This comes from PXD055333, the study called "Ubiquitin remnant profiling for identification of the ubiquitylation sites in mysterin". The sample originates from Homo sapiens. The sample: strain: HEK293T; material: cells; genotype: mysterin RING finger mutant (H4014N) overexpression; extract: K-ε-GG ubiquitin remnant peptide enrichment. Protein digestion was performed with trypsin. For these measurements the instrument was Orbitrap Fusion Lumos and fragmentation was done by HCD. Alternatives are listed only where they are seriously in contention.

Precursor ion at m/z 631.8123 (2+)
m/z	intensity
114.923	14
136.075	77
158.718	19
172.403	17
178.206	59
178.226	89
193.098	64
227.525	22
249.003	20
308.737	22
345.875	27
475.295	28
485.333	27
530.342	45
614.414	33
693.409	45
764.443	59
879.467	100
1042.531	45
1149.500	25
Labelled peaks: immonium Y 136.075, a2 193.098, y3 530.342, y4 693.409, y5 764.443, y6 879.467, y7 1042.531
Leading candidate: GYYDAYLK(+114.04)R
Estimated confidence: high, 99%
Also possible: none found
Cleavages seen: 5 of 8
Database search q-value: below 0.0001
Protein match: 5-formyltetrahydrofolate cyclo-ligase (MTHFS, P49914)
Protein positions: 151-159
Protein's organism: Homo sapiens
Observed mass: 1261.610 Da